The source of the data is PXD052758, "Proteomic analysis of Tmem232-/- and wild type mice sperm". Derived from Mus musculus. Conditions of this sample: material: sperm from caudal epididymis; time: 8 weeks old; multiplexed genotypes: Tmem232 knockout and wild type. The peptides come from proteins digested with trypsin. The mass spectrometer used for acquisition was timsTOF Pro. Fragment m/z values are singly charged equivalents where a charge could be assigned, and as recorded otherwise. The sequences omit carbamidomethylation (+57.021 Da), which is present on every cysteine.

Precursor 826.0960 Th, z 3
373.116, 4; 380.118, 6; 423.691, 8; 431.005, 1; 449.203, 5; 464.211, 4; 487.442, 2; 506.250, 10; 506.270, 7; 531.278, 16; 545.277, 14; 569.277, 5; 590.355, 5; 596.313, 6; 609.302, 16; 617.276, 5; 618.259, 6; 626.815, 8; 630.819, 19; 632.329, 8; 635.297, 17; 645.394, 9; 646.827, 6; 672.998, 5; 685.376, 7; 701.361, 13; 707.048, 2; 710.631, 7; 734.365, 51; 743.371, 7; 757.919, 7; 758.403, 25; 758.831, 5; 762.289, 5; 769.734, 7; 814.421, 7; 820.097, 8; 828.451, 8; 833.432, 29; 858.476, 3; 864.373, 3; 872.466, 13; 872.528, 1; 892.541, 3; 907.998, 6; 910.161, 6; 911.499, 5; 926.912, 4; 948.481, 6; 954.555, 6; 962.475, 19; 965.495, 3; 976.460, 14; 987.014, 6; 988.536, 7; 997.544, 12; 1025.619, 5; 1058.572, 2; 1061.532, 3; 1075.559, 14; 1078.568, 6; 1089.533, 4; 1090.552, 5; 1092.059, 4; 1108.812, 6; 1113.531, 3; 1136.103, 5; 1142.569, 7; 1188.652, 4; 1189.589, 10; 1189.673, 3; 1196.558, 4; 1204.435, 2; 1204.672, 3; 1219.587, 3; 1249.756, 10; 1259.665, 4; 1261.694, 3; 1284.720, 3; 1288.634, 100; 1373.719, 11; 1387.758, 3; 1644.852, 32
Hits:
* AHGSAGHSGTLLQAILEVVETETR - good
Modifications: none; Elemental formula: C105H174N32O37; Theoretical neutral mass: 2475.2718 Da; Error: -2.3 ppm; Matched intensity: 45%; Backbone bonds with an ion: 10 of 23; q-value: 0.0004; Source protein: 24-hydroxycholesterol 7-alpha-hydroxylase (Cyp39a1, Q9JKJ9); Taxon: Mus musculus; Precursor neutral mass: 2475.266 Da
Assigned peaks: [(1288.634, "b14"), (734.365, "y6"), (833.432, "y7"), (962.475, "y8"), (635.297, "y5"), (609.302, "b13^2+"), (1075.559, "y9"), (545.277, "b12^2+"), (976.460, "b11"), (701.361, "b15^2+"), (506.250, "y4"), (820.097, "p-H2O^3+"), (685.376, "y12-H2O^2+"), (1142.569, "b23-H2O^2+"), (757.919, "b16^2+"), (1092.059, "b22-H2O^2+"), (1259.665, "y11"), (1188.652, "y10"), (1089.533, "b12"), (1387.758, "y12")]